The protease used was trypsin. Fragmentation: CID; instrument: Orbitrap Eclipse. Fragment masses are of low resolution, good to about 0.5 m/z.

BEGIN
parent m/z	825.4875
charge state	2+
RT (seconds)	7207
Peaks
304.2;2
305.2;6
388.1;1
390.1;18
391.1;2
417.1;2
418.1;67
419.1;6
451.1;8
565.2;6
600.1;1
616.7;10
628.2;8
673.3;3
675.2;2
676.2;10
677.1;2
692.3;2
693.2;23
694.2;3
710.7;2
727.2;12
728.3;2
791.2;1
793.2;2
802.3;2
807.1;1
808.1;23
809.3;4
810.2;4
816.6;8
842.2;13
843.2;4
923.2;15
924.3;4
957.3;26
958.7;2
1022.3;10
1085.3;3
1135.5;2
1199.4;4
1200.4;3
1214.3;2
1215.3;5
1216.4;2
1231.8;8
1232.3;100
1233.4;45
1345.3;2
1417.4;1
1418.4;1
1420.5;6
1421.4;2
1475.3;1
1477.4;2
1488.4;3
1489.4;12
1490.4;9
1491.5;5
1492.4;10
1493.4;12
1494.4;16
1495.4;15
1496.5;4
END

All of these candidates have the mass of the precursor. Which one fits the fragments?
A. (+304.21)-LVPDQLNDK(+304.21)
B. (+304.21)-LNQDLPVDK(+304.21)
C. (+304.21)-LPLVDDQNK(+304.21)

(C)
Matched b and y ions stand at 6 for A, 5 for B and 16 for C.

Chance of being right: 99%
Fragment matches:
ion	m/z
a1	390.1
b1	418.1
b1 isotope	419.1
y1	451.1
y2	565.2
y8^2+	616.7
b3	628.2
y3-18	675.2
y3-17	676.2
y3-17 isotope	677.1
y3	693.2
y3 isotope	694.2
b4	727.2
b4 isotope	728.3
y4	808.1
y4 isotope	809.3
b5	842.2
b5 isotope	843.2
y5	923.2
y5 isotope	924.3
b6	957.3
y6	1022.3
b7	1085.3
b8	1199.4
b8 isotope	1200.4
y8-18	1214.3
y8-17	1215.3
y8-17 isotope	1216.4
y8	1232.3
y8 isotope	1233.4